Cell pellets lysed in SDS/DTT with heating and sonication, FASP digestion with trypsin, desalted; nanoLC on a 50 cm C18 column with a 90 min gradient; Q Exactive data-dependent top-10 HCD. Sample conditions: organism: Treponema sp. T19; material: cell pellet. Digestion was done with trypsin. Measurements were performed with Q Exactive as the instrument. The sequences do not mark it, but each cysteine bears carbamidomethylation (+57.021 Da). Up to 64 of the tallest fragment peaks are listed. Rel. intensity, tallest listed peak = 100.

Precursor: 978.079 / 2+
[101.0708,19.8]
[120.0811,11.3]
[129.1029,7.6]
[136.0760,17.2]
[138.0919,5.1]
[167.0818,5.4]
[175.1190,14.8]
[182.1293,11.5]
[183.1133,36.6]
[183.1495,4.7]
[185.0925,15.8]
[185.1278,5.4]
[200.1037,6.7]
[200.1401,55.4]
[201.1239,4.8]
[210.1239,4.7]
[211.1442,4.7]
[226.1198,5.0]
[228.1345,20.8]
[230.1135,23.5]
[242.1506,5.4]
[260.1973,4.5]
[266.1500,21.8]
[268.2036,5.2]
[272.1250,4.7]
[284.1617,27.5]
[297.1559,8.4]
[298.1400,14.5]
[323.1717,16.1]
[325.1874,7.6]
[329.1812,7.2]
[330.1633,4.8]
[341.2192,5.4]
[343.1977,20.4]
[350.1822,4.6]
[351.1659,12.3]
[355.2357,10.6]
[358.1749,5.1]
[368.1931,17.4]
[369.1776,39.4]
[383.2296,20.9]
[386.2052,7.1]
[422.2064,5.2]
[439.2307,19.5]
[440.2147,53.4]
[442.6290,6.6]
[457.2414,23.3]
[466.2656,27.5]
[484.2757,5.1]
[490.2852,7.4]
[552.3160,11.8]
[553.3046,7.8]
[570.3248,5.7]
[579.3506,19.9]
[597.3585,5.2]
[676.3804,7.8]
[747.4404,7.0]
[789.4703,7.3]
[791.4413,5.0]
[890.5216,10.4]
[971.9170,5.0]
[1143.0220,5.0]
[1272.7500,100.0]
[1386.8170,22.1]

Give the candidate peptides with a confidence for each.
QVSAAILPSVVTLSVTEIK - 0.99

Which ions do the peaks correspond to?
m/z 101.0708: a1
m/z 129.1029: y1-H2O
m/z 167.0818: internal PS-H2O
m/z 183.1133: internal VT-H2O
m/z 183.1495: internal LP-CO
m/z 185.0925: internal PS
m/z 185.1278: internal AI
m/z 200.1401: a2
m/z 201.1239: internal VT
m/z 210.1239: b2-H2O
m/z 211.1442: internal LP
m/z 228.1345: b2
m/z 230.1135: internal SAA
m/z 260.1973: y2
m/z 266.1500: internal PSV-H2O
m/z 284.1617: internal PSV
m/z 297.1559: b3-H2O
m/z 298.1400: b3-NH3
m/z 329.1812: internal VSAA
m/z 343.1977: internal SAAI
m/z 368.1931: b4-H2O
m/z 369.1776: b4-NH3
m/z 383.2296: internal PSVV
m/z 386.2052: b4
m/z 439.2307: b5-H2O
m/z 440.2147: b5-NH3
m/z 457.2414: b5
m/z 484.2757: internal PSVVT
m/z 490.2852: y4
m/z 552.3160: b6-H2O
m/z 553.3046: b6-NH3
m/z 570.3248: b6
m/z 579.3506: y11-H2O 2+
m/z 597.3585: internal PSVVTL
m/z 676.3804: y6
m/z 789.4703: y7
m/z 890.5216: y8
m/z 1272.7500: y12

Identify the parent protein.
Peptidase Do (HMPREF9195_00535, A0AA87NSB3, Treponema medium), residues 65 to 83.

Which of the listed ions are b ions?
b2, b4, b5 and b6.